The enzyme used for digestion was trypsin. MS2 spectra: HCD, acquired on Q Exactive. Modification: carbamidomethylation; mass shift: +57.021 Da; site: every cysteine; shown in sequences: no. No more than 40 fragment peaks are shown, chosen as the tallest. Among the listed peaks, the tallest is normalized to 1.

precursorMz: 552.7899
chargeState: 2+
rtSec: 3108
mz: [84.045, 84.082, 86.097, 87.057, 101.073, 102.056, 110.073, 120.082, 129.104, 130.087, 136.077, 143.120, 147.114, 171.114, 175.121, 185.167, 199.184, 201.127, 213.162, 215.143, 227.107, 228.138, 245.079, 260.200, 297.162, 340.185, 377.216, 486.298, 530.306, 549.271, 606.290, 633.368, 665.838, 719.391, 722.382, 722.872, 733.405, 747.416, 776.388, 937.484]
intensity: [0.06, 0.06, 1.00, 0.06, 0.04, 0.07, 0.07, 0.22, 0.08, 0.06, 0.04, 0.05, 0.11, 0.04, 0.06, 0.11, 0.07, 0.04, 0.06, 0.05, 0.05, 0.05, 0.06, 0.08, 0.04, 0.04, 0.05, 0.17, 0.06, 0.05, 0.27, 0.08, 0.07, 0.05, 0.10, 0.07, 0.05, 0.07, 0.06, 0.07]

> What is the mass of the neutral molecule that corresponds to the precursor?
The calculation (m/z − 1.00728) × 2 returns 1103.565 Da.

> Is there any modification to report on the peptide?
No, there is none to report.

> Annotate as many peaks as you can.
84.05 is imm. E-H2O; 84.08 is imm. K-NH3; 86.10 is imm. L/I; 87.06 is imm. N; 102.06 is a1; 120.08 is imm. F; 129.10 is y1-H2O; 130.09 is y1-NH3; 147.11 is y1; 227.11 is int. PE; 228.14 is int. LN; 245.08 is b2; 260.20 is y2; 486.30 is y4; 633.37 is y5; 747.42 is y6

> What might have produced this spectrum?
{"EDLNFPEIK": "99%"}